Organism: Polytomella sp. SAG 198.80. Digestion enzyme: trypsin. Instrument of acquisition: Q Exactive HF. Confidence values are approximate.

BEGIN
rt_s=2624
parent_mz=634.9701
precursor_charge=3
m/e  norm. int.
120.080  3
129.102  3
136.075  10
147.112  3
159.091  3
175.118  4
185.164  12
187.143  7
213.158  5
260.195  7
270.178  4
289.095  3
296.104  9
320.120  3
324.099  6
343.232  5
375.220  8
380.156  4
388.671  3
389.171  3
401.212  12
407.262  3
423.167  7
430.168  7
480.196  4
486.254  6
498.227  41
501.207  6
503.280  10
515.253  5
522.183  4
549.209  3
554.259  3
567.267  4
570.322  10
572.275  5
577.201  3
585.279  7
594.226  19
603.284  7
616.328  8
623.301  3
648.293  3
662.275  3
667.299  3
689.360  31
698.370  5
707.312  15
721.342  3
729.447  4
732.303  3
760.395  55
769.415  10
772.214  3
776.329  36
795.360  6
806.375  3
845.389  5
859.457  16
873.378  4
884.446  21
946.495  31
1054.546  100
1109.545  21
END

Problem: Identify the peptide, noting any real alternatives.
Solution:
- C[Carbamidomethyl]YVGNLSYSVAWQDLK [very strong]

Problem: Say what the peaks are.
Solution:
| m/z | ion |
|---|---|
| 129.102 | y1-H2O |
| 136.075 | imm Y |
| 147.112 | y1 |
| 159.091 | imm W |
| 260.195 | y2 |
| 296.104 | a2 |
| 324.099 | b2 |
| 375.220 | y3 |
| 423.167 | b3 |
| 430.168 | int(WQD) |
| 486.254 | y4-NH3 |
| 501.207 | int(AWQD) |
| 503.280 | y4 |
| 577.201 | b5-NH3 |
| 594.226 | b5 |
| 689.360 | y5 |
| 707.312 | b6 |
| 760.395 | y6 |
| 776.329 | b7-H2O |
| 859.457 | y7 |
| 946.495 | y8 |
| 1109.545 | y9 |

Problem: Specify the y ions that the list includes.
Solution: y1, y2, y3, y4, y5, y6, y7, y8 and y9.

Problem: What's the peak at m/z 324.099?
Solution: m/z 324.099 is b2: the first 2 residues (CY), charge 1+.

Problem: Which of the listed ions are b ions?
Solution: b2, b3, b5 and b6.

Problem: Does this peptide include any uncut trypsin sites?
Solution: None.